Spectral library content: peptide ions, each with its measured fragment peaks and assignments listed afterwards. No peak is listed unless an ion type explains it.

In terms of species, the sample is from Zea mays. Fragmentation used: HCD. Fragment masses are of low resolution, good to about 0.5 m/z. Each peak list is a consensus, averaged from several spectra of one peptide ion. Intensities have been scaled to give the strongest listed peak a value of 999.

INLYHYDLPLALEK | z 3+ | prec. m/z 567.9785
147.16 : 299 <y1>
200.19 : 328 <a2>
228.15 : 508 <b2>
258.17 : 274 <y2-H2O>
276.20 : 275 <y2>
335.79 : 260 <y6++>
389.36 : 282 <y3>
460.36 : 543 <y4>
573.44 : 307 <y5>
600.03 : 803 <y10++>
670.51 : 999 <y6>
671.46 : 201 <y6 isotope>
681.61 : 295 <y11++>
738.11 : 187 <y12++>
783.58 : 278 <y7>
795.16 : 613 <y13++>
898.60 : 388 <y8>
899.60 : 87 <y8 isotope>
919.52 : 519 <b7>
920.51 : 149 <b7 isotope>
1015.57 : 189 <b8-NH3>
1032.58 : 137 <b8>
1061.70 : 698 <y9>
1062.68 : 254 <y9 isotope>
1198.71 : 262 <y10>
1199.69 : 116 <y10 isotope>
1361.85 : 92 <y11>
Reliability: 99%

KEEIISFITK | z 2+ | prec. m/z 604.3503
130.11 : 389 <y1-NH3>
147.11 : 515 <y1>
230.18 : 282 <a2 or y2-H2O>
240.21 : 371 <b2-H2O>
248.21 : 749 <y2>
258.12 : 257 <b2>
361.27 : 221 <y3>
369.25 : 161 <b3-H2O>
370.30 : 163 <b3-NH3>
482.33 : 134 <b4-H2O>
483.34 : 135 <b4-NH3>
500.40 : 138 <b4>
508.38 : 161 <y4>
585.45 : 207 <a5>
595.62 : 999 <p-H2O++>
613.42 : 195 <b5>
682.51 : 153 <b6-H2O>
700.44 : 139 <b6>
708.57 : 592 <y6>
821.62 : 317 <y7>
830.65 : 135 <b7-NH3>
847.56 : 403 <b7>
848.50 : 146 <b7 isotope>
932.63 : 155 <y8-H2O or a8>
950.63 : 787 <y8>
951.66 : 237 <y8 isotope>
960.58 : 221 <b8>
1061.69 : 165 <b9>
1079.67 : 863 <y9>
1080.68 : 255 <y9 isotope>
Reliability: 99%

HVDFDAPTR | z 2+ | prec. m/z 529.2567
175.16 : 237 <y1>
209.20 : 887 <a2>
237.21 : 498 <b2>
259.15 : 76 <y2-NH3>
276.19 : 81 <y2>
334.21 : 112 <b3-H2O>
352.14 : 76 <b3>
356.22 : 179 <y3-NH3>
373.29 : 104 <y3>
444.34 : 728 <y4>
445.31 : 143 <y4 isotope>
520.49 : 67 <p-H2O++>
559.36 : 80 <y5>
614.37 : 112 <b5>
685.48 : 59 <b6>
706.44 : 292 <y6>
707.46 : 79 <y6 isotope>
782.44 : 328 <b7>
783.37 : 108 <b7 isotope>
821.50 : 999 <y7>
822.52 : 257 <y7 isotope>
883.61 : 111 <b8>
920.54 : 409 <y8>
921.56 : 140 <y8 isotope>
Reliability: 99%

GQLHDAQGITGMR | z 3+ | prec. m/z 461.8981
158.14 : 183 <a2 or y1-NH3>
169.12 : 298 <b2-NH3>
175.14 : 718 <y1>
186.12 : 153 <b2>
306.21 : 122 <y2>
363.25 : 343 <y3>
447.27 : 101 <y4-NH3>
464.29 : 999 <y4>
465.31 : 254 <y4 isotope>
551.32 : 122 <b5>
577.37 : 259 <y5>
622.40 : 151 <b6>
634.44 : 332 <y6>
635.43 : 115 <y6 isotope>
807.46 : 205 <b8>
808.47 : 96 <b8 isotope>
Reliability: 99%

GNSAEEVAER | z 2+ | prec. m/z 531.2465
154.99 : 199 <b2-NH3>
157.06 : 161 <y1-H2O>
172.06 : 355 <b2>
175.10 : 478 <y1>
241.05 : 302 <b3-H2O>
259.05 : 184 <b3>
304.10 : 163 <y2>
312.18 : 124 <b4-H2O>
313.12 : 192 <b4-NH3>
375.09 : 491 <y3>
474.21 : 533 <y4>
475.17 : 113 <y4 isotope>
502.76 : 112 <y9++>
522.40 : 264 <p-H2O++>
603.22 : 689 <y5>
604.28 : 212 <y5 isotope>
732.32 : 999 <y6>
733.29 : 355 <y6 isotope>
803.37 : 419 <y7>
804.39 : 169 <y7 isotope>
890.35 : 465 <y8>
891.33 : 232 <y8 isotope>
Reliability: 99%